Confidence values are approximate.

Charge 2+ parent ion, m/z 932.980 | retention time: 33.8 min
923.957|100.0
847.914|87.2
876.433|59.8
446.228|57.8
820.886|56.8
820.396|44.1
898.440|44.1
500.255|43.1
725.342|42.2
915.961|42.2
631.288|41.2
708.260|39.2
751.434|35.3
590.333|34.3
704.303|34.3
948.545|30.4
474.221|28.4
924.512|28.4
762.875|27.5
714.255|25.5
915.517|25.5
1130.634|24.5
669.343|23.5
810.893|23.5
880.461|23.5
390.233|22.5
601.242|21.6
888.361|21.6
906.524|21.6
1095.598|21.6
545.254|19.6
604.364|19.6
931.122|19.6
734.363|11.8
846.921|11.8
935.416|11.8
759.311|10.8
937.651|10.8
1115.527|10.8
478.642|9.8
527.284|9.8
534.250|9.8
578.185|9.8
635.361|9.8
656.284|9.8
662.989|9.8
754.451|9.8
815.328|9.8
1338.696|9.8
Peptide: LIGGGEEDTIEFTIDKK - 0.50; or LLGGGEEDTIEFTIDKK - 0.50
Labelled peaks for the leading candidate: 390.233 y3 | 527.284 b6 | 604.364 y5 | 734.363 y12++ | 751.434 y6 | 762.875 y13++ | 810.893 y15-H2O++ | 876.433 y16++ | 880.461 y7 | 923.957 prec-H2O++ | 1338.696 y11

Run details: Source organism: Flavobacterium sp. F52. Cultures harvested at mid-late growth, lysed by boiling in LDS buffer, single SDS-PAGE gel band excised, reduced/alkylated, trypsin digested; nanoLC-ESI-MS/MS on Orbitrap Fusion, 60 min gradient, 25 cm column; MaxQuant LFQ. Sample conditions: strain: DSM2064 (UW101); material: whole cells; medium: minimal A medium with xyloglucan. enzyme=trypsin. The peptides were measured on Orbitrap Fusion.